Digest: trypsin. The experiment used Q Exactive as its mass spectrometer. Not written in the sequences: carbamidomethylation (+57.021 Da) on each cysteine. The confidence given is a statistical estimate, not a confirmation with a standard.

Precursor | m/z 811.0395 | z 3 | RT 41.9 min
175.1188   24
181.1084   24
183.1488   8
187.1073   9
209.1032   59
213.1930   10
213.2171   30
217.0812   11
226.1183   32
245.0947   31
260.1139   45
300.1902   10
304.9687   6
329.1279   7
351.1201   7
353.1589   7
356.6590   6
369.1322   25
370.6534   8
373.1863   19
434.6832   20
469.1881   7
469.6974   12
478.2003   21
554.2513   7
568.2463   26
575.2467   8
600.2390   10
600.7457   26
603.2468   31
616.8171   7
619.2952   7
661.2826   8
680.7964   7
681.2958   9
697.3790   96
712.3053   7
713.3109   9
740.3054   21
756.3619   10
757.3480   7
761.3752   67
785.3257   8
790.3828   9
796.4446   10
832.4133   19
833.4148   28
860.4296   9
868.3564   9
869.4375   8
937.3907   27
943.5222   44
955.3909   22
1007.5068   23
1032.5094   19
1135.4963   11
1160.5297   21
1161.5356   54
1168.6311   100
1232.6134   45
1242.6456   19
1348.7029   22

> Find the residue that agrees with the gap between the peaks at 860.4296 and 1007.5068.
Difference 147.0772, in line with phenylalanine (F) (residue mass 147.0684).

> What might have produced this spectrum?
HACPHHQSPM[Oxidation]PQFVPM[Oxidation]VWGR
How sure: 0.99

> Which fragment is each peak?
175.12 is y1; 181.11 is a2; 209.10 is b2; 329.13 is int ACP; 351.12 is b3-H2O; 369.13 is b3; 370.65 is b6²⁺; 373.19 is int PQF; 434.68 is b7²⁺; 469.19 is b8-H2O²⁺; 478.20 is b8²⁺; 575.25 is a5; 600.24 is b10²⁺; 603.25 is b5; 616.82 is y10²⁺; 697.38 is y6-CH4SO; 712.31 is a6; 740.31 is b6; 761.38 is y6; 796.44 is y7-CH4SO; 860.43 is y7; 868.36 is b7; 937.39 is b8-H2O; 955.39 is b8; 1007.51 is y8; 1232.61 is y10

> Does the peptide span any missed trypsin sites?
Count: 0.